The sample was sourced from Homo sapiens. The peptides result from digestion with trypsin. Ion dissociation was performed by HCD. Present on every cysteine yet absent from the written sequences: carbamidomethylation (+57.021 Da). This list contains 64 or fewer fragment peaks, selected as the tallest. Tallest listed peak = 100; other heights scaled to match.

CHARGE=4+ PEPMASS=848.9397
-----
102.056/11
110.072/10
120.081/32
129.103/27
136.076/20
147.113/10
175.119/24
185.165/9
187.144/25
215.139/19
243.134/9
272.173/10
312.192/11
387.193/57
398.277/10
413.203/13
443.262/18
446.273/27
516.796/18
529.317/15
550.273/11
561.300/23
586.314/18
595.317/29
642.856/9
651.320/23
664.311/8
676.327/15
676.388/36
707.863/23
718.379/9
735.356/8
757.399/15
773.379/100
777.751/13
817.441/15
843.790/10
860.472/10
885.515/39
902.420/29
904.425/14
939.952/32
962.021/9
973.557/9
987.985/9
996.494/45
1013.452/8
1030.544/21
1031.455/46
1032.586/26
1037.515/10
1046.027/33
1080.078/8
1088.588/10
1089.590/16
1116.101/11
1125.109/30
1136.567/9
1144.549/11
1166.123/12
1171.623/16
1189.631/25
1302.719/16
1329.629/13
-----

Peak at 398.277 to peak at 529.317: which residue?
The step is 131.040; methionine (M) has residue mass 131.040 and matches it.

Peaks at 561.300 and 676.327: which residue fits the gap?
Observed 115.027, residue mass 115.027, matched to aspartate (D).

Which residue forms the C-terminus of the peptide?
That is arginine (R).

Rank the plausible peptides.
1) KLGVMFPSLDTLVLANNHLNAIEEPDDSLAR (almost certain)

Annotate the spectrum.
immonium E: 102.056
immonium H: 110.072
immonium F: 120.081
y1: 175.119
int TL-CO: 187.144
int TL: 215.139
int IE: 243.134
y7²⁺: 387.193
b4: 398.277
int PSLD: 413.203
y4: 446.273
b5: 529.317
y5: 561.300
b11-H2O²⁺: 586.314
b11²⁺: 595.317
b12-H2O²⁺: 642.856
y6: 676.327
b6: 676.388
y7: 773.379
b8: 860.472
y8: 902.420
y16²⁺: 904.425
y17²⁺: 939.952
b9: 973.557
y18-NH3²⁺: 987.985
y18²⁺: 996.494
y9-H2O: 1013.452
y19-NH3²⁺: 1037.515
y19²⁺: 1046.027
b10: 1088.588
b20²⁺: 1089.590
b21-H2O²⁺: 1116.101
b21²⁺: 1125.109
y10: 1144.549
b11-H2O: 1171.623
b11: 1189.631
b12: 1302.719
y12: 1329.629